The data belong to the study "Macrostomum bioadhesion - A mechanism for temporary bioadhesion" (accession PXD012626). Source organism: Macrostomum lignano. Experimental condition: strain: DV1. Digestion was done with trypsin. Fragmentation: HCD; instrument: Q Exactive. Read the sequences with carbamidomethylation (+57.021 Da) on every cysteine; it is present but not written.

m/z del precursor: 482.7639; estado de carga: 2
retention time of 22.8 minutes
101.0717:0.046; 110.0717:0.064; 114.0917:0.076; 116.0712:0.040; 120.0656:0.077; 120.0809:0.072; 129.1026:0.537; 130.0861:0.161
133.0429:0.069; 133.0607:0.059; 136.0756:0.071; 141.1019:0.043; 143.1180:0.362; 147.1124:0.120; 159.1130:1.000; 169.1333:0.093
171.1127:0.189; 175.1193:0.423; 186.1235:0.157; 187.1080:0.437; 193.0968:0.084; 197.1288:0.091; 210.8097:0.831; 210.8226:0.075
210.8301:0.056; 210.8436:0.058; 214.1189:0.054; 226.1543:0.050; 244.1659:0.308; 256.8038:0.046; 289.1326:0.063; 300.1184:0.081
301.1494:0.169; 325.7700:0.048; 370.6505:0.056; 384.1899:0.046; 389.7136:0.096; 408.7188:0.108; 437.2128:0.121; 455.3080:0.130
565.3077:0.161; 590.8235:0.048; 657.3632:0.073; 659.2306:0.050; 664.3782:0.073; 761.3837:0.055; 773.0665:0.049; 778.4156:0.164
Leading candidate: SVNVKFDR (high)
Mods: none
Calculated mass: 963.5138 Da
Share of listed intensity explained: 39%
Backbone bonds with an ion: 5 of 7
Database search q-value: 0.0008
Residues the ladder does not order: S1-V2, F6-D7
Fragment matches: immonium F 120.0809, a(2) 159.1130, y(1) 175.1193, b(2) 187.1080, b(3) 301.1494, y(6)++ 389.7136, y(3) 437.2128, y(4) 565.3077, b(6)-H2O 657.3632, y(5) 664.3782, y(6)-NH3 761.3837, y(6) 778.4156